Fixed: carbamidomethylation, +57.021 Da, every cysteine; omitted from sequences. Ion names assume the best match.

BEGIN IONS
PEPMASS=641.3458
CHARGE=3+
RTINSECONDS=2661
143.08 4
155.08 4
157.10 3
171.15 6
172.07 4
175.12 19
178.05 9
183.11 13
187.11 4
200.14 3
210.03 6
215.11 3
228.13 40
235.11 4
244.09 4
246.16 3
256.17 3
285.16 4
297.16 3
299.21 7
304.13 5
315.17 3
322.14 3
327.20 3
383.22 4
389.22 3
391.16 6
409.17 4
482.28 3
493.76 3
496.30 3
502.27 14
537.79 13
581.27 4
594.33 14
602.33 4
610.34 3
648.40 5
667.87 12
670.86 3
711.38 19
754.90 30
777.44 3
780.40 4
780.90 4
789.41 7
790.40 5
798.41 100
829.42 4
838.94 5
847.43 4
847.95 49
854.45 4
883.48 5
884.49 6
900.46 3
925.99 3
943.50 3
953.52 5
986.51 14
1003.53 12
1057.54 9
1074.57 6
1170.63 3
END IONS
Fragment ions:
- 175.12: y1+ +R
- 648.40: y5+
- 777.44: y6+ +E
- 389.22: y6++
- 1003.53: y8+ +PE
- 502.27: y8++
- 1074.57: y9+ +A
- 537.79: y9++
- 594.33: y10++ +I
- 667.87: y11++ +F
- 711.38: y12++ +S
- 754.90: y13++ +S
- 798.41: y14++ +S
- 847.95: y15++ +V
- 925.99: y17++ +GV
- 228.13: b3+ +AGV
- 327.20: b4+ +V
- 986.51: y8-NH3+
- 493.76: y8-NH3++
- 1057.54: y9-NH3+
- 1170.63: y10-NH3+
- 789.41: y14-H2O++
- 838.94: y15-H2O++
- 200.14: a3+
- 299.21: a4+
- 157.10: int GV
- 187.11: int VS
- 235.11: int SF
- 256.17: int GVV
- 304.13: int SSF-H2O
- 322.14: int SSF
- 409.17: int SSSF
Assignment: AGVVSSSFIAPEEFGLRR (confident)
Modified residues: none
Monoisotopic mass: 1921.0058 Da
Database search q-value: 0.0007
Source protein: Anthranilate phosphoribosyltransferase (trpD, A0A0S4KV69)
Position in protein: 240-257
Measured neutral mass: 1921.016 Da

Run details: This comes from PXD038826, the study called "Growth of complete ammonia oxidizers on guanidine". Sample from Candidatus Nitrospira inopinata. Enzyme: trypsin. For these measurements the instrument was Q Exactive HF and fragmentation was done by HCD.